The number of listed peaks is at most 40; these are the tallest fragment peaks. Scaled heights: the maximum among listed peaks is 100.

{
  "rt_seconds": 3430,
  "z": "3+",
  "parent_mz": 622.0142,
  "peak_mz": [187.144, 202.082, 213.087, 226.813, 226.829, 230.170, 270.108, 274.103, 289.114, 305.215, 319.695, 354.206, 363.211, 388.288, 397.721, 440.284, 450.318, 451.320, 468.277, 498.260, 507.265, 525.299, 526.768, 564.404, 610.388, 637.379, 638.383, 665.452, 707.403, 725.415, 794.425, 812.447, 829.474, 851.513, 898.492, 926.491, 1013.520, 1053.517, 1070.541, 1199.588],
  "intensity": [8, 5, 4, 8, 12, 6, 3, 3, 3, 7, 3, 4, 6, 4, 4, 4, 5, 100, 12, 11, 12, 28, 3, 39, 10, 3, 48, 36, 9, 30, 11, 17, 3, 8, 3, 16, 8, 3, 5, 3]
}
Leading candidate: [TMTpro]-YGLSSNSGETLK[TMTpro] (confidence 0.99)
Modifications: a TMTpro tag on the N-terminus and a TMTpro tag on K12 | Precursor error: -1.5 ppm | Explained intensity: 78% | Cleavages seen: 11 of 11 | Residues whose order the peaks leave open: none
Peak labels: 202.082 -> internal-SN; 274.103 -> internal-SGE; 289.114 -> internal-SSN; 305.215 -> cleaved tag; 440.284 -> a1; 451.320 -> y1; 468.277 -> b1; 525.299 -> b2; 564.404 -> y2; 610.388 -> a3; 638.383 -> b3; 665.452 -> y3; 707.403 -> b4-H2O; 725.415 -> b4; 812.447 -> b5; 851.513 -> y5; 898.492 -> a6; 926.491 -> b6; 1013.520 -> b7; 1053.517 -> b8-NH3; 1070.541 -> b8; 1199.588 -> b9

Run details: Enzyme: trypsin. Instrument: Orbitrap Fusion Lumos.